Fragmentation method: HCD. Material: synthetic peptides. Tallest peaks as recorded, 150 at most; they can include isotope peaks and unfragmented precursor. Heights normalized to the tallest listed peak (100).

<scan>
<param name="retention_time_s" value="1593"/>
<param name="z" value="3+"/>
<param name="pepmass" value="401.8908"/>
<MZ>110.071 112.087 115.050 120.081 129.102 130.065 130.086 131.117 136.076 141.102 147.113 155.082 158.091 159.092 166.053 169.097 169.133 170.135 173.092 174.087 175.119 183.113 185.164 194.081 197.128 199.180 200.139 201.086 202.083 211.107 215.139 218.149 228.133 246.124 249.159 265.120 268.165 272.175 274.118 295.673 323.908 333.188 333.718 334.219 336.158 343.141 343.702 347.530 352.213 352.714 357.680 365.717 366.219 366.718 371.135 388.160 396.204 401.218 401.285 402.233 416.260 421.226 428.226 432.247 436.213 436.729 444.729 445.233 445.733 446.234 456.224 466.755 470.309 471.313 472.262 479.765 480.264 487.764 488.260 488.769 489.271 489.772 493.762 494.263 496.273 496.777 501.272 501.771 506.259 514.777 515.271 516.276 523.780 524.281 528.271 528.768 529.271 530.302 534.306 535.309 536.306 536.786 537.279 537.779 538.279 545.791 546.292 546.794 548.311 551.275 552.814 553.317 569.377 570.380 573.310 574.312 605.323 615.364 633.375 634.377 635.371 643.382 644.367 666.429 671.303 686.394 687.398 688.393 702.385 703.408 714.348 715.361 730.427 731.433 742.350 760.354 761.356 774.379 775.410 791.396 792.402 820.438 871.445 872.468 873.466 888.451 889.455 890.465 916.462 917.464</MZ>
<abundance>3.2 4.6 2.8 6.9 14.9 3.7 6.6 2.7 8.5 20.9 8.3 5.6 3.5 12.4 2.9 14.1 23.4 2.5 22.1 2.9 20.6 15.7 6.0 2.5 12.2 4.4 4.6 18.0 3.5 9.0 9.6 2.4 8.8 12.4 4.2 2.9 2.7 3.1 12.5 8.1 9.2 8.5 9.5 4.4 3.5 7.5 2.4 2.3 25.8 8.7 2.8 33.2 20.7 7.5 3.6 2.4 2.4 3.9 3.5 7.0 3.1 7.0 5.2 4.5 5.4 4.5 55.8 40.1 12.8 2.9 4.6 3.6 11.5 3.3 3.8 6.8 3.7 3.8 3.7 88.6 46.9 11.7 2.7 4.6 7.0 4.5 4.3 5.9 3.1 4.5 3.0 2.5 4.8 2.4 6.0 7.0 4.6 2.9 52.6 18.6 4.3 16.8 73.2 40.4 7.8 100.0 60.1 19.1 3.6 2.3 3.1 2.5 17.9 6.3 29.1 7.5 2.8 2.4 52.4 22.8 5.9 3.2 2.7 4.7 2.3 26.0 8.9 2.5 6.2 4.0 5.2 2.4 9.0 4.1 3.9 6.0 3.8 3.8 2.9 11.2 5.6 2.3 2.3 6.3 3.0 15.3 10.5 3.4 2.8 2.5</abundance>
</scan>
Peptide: LNSWITRGTR [0.99]
Modified residues: none
Chemical formula: C52H86N18O15
Mass error: -1.2 ppm
Bonds covered: 6 of 9
Precursor neutral mass: 1202.651 Da
Fragment ions: {"175.12": "y1", "333.19": "y3", "295.67": "y5^2", "352.21": "y6^2", "488.77": "y8^2", "545.79": "y9^2", "228.13": "b2", "515.27": "b9^2", "158.09": "y1-NH3", "472.26": "y4-NH3", "573.31": "y5-NH3", "686.39": "y6-NH3", "343.70": "y6-NH3^2", "872.47": "y7-NH3", "479.77": "y8-H2O^2", "536.79": "y9-H2O^2", "537.28": "y9-NH3^2", "211.11": "b2-NH3", "200.14": "a2", "388.16": "int(NSW)", "401.22": "int(WIT)", "112.09": "R-NH3 immonium", "159.09": "W immonium", "352.71": "y6^2 iso1", "480.26": "y8-H2O^2 iso1", "489.27": "y8^2 iso1", "489.77": "y8^2 iso2", "537.78": "y9-NH3^2 iso1", "538.28": "y9-NH3^2 iso2", "546.29": "y9^2 iso1", "546.79": "y9^2 iso2", "574.31": "y5-NH3 iso1", "687.40": "y6-NH3 iso1", "873.47": "y7-NH3 iso1"}